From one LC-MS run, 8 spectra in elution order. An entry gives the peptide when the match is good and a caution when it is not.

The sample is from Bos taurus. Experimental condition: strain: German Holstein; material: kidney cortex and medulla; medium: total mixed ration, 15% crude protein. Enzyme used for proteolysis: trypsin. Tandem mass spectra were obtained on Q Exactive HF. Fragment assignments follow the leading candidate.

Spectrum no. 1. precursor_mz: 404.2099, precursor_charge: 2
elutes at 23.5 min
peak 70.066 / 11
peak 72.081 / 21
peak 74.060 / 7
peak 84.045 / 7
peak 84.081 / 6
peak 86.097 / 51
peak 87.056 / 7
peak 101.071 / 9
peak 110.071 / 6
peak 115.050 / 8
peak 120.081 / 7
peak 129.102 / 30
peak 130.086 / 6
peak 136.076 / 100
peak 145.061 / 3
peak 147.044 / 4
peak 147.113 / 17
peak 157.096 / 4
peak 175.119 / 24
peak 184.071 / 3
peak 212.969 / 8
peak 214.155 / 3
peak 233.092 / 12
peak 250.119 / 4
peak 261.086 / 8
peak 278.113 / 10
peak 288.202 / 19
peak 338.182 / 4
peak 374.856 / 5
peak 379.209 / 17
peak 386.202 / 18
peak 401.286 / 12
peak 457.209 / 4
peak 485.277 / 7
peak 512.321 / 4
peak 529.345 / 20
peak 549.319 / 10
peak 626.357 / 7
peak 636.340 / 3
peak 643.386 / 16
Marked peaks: y1 175.119, y3 379.209, y5 549.319, y6 636.340, b2 115.050, y7-H2O++ 338.182, a2 87.056, L/I immonium 86.097, F immonium 120.081
Plausible peptides:
1. GGGSGIGFR (confident, 99%)

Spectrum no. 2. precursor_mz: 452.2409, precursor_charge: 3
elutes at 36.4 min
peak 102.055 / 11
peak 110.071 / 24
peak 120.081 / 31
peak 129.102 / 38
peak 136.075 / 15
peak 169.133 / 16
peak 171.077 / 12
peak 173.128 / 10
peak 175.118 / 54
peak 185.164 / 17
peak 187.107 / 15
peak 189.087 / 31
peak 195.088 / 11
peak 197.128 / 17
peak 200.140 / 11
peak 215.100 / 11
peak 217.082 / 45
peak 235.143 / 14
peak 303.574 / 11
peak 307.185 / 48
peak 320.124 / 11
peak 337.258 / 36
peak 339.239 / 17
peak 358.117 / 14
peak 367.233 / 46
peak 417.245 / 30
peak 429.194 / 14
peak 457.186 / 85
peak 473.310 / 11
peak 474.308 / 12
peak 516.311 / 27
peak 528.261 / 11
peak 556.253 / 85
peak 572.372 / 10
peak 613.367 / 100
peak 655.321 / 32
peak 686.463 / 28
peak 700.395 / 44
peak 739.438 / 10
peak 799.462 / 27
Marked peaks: y1 175.118, y3 417.245, y4 516.311, y5 613.367, y5++ 307.185, y6 700.395, y7 799.462, b2 195.088, b3 358.117, b4 457.186, b5 556.253, b6 655.321, a5 528.261, int PV-CO 169.133, int VS 187.107, int PV 197.128, int GM[Dioxidation]V 320.124, E immonium 102.055, H immonium 110.071
Plausible peptides:
1. HGM[Dioxidation]VVVSPVLER (fairly confident, 90%)

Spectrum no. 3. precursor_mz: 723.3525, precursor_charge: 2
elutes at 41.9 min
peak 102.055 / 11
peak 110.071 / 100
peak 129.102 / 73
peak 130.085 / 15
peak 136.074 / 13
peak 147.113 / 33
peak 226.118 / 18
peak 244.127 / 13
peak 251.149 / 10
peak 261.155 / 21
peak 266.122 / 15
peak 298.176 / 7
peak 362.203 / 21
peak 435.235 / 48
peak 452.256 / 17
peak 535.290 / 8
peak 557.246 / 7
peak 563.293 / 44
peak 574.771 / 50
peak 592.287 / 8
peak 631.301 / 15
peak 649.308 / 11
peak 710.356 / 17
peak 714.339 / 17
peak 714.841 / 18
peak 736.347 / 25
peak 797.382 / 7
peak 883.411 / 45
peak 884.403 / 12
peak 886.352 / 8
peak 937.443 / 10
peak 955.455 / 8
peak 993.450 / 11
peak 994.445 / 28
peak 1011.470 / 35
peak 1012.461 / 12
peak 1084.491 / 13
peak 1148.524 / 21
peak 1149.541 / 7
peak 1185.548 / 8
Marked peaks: y1 147.113, y2 261.155, y3 362.203, y5 592.287, y6 649.308, y7 736.347, y8 883.411, y9 1011.470, y10 1148.524, y10++ 574.771, y11++ 631.301, b3 298.176, b4 435.235, b5 563.293, b6 710.356, b7 797.382, b9 955.455, b10 1084.491, b11 1185.548, y1-H2O 129.102, y1-NH3 130.085, y2-NH3 244.127, y9-H2O 993.450, y9-NH3 994.445, b9-H2O 937.443, parent-H2O++ 714.339, parent-NH3++ 714.841, int LH 251.149, int HQ 266.122, E immonium 102.055, H immonium 110.071
Plausible peptides:
1. [Formyl]-GVLHQFSGTETNK (fairly confident, 85%)
2. anything else (doubtful, 15%)

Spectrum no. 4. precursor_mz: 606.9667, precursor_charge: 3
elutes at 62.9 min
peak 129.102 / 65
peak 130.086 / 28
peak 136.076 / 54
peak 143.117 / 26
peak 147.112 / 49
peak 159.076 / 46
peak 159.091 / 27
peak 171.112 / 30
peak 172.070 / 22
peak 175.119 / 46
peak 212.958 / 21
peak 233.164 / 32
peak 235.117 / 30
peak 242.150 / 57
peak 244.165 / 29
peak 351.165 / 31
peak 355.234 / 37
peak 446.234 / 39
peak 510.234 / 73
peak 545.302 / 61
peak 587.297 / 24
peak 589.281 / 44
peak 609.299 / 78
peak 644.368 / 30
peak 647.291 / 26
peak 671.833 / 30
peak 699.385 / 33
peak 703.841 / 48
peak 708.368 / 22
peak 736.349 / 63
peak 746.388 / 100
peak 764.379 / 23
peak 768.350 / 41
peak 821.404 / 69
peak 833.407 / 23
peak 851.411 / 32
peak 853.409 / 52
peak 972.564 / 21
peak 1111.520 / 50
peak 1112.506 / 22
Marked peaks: y1 175.119, y4 510.234, y5 609.299, y6 708.368, y11++ 647.291, y12++ 703.841, y13++ 768.350, y15++ 853.409, b2 171.112, b7 764.379, b8 851.411, b10 1111.520, y4-CH4SO 446.234, y5-CH4SO 545.302, y6-CH4SO 644.368, y12-CH4SO++ 671.833, y15-CH4SO++ 821.404, b8-H2O 833.407, a2 143.117, Y immonium 136.076
Plausible peptides:
1. IGIELTDSPYVVTSM[Oxidation]R and a sodium ion in place of a proton (+21.982 Da), position not fixed by the fragments (fairly confident, 90%)

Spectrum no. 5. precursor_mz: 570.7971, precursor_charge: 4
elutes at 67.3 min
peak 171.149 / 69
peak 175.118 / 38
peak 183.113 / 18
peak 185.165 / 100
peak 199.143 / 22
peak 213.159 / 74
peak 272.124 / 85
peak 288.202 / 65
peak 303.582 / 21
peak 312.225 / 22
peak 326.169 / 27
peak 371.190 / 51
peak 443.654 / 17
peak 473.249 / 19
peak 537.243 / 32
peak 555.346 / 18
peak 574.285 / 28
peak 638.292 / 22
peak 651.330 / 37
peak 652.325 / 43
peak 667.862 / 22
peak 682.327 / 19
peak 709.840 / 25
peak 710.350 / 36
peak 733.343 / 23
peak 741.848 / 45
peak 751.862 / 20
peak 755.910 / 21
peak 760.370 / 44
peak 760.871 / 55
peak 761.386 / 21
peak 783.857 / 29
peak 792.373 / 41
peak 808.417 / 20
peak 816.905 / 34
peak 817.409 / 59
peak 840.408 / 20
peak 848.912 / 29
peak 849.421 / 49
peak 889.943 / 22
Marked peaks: y1 175.118, y4 537.243, y5 638.292, y13++ 741.848, y14++ 792.373, y15++ 848.912, b3 272.124, b4 371.190, y13-NH3++ 733.343, y14-CH4SO++ 760.370, y14-NH3++ 783.857, y15-NH3++ 840.408, y16-NH3++ 889.943, int VVI 312.225, y14-CH4SO++ isotope 760.871, y15++ isotope 849.421
Plausible peptides:
1. GDVVIVLTGWRPGSGFTNTM[Oxidation]R picked at isotope +1 (fairly confident, 90%)

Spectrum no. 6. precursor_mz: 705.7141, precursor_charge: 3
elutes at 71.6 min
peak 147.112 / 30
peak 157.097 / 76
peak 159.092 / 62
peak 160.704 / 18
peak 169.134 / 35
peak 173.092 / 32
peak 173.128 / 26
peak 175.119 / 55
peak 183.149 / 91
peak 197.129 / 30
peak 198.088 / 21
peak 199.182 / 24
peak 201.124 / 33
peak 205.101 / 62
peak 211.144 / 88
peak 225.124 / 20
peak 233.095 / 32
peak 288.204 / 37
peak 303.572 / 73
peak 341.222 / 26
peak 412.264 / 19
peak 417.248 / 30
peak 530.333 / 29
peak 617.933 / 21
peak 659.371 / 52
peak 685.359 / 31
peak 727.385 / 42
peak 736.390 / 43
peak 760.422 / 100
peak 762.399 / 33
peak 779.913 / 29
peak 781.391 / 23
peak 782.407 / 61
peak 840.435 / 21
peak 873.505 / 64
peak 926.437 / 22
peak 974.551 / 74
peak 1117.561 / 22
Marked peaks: y1 175.119, y2 288.204, y3 417.248, y4 530.333, y5 659.371, y6 760.422, y7 873.505, y8 974.551, y13++ 736.390, y14++ 779.913, b2 233.095, y13-H2O++ 727.385, a2 205.101, int LS-CO 173.128, int PI-CO 183.149, int LS 201.124, int PI 211.144
Plausible peptides:
1. TMPILSPGNTQTLTELELR picked at isotope +1 (confident, 99%)

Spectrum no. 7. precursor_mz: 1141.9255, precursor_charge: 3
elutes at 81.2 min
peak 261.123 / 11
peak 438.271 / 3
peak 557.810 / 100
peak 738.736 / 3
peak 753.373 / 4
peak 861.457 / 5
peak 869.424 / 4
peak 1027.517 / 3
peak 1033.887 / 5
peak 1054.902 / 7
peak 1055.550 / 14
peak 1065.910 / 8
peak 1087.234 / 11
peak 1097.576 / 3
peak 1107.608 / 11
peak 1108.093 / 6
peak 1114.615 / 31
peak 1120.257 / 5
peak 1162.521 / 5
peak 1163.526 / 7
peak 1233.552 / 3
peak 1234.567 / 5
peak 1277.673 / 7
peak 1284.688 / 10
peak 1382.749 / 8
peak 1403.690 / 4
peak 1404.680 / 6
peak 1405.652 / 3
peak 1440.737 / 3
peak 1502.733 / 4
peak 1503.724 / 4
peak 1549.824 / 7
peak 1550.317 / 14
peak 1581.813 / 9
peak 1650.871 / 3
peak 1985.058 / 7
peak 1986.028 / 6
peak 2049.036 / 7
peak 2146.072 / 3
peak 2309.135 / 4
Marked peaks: y7 861.457, y9 1114.615, y9++ 557.810, y12++ 753.373, y22++ 1277.673, y24++ 1382.749, y28++ 1581.813, y29+++ 1087.234, b2 261.123, b8 869.424, b21 2309.135, y9-NH3 1097.576, y28-CH4SO++ 1549.824, parent-CH4SO+++ 1120.257, y28-CH4SO++ isotope 1550.317
Plausible peptides:
1. YPPGPM[Oxidation]PLPVLGNLLQVDFEDPRPSFNQLR picked at isotope +1 (tentative, 50%)
2. YPP[Oxidation]GPMPLPVLGNLLQVDFEDPRPSFNQLR picked at isotope +1 (doubtful, 10%)
3. anything else (tentative, 40%)

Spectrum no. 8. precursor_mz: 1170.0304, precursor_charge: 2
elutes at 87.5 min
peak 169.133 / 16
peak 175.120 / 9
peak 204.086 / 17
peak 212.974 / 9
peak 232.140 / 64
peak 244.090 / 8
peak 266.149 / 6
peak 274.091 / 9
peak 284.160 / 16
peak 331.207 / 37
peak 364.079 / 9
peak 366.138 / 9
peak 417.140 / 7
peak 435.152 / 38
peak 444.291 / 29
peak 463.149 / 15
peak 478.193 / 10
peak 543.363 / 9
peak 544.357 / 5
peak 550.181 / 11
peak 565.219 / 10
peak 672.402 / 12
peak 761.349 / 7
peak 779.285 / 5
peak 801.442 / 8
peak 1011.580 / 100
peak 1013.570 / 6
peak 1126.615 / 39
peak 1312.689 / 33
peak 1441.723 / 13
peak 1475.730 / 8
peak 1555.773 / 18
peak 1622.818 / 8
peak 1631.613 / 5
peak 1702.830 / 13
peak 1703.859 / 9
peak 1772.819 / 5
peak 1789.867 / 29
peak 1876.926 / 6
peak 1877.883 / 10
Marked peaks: y1 175.120, y2 232.140, y3 331.207, y4 444.291, y5 543.363, y6 672.402, y7 801.442, y9 1011.580, y10 1126.615, y11 1312.689, y12 1441.723, y13 1555.773, y14 1702.830, y15 1789.867, y16 1876.926, b3 364.079, b4 463.149, b5 550.181, y15-NH3 1772.819, a4 435.152, int NE 244.090, int PVS-H2O 266.149, int PVS 284.160, int SFNE 478.193
Plausible peptides:
1. DC[Trioxidation]PVSSFNEWDPLEEVIVGR (fairly confident, 85%)
2. anything else (doubtful, 15%)